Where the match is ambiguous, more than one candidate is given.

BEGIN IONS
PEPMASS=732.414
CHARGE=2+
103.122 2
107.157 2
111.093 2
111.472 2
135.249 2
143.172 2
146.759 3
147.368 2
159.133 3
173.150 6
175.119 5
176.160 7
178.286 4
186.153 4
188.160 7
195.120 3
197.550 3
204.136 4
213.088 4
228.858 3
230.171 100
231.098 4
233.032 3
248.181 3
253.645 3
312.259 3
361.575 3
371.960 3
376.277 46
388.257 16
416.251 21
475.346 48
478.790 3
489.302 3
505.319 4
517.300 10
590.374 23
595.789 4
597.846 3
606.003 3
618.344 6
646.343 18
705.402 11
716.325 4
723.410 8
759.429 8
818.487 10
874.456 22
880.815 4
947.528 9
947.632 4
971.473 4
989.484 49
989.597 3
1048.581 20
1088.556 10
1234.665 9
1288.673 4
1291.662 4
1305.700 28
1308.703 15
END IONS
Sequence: (+229.16)-WTELDDVK(+229.16)
Chance of being right: 99%
Could also be: -
Cleavages seen: 7 of 7 | Order not fixed by the main ion series: none
Peak annotations:
m/z 230.171: whole tag
m/z 989.484: b6
m/z 475.346: y2
m/z 376.277: y1
m/z 590.374: y3
m/z 874.456: b5
m/z 416.251: b1
m/z 1048.581: y7
m/z 646.343: b3
m/z 388.257: a1
m/z 705.402: y4
m/z 517.300: b2
m/z 1088.556: b7
m/z 818.487: y5
m/z 947.528: y6
m/z 723.410: precursor-H2O 2+
m/z 759.429: b4
m/z 618.344: a3
m/z 213.088: TE-H2O internal
m/z 231.098: TE internal
m/z 971.473: b6-H2O
m/z 489.302: a2

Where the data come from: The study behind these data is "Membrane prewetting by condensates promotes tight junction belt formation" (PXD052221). The sample derives from Canis lupus familiaris. Conditions of this sample: strain: MDCK-II. Protein digestion was performed with trypsin. Recorded on Orbitrap Fusion Lumos.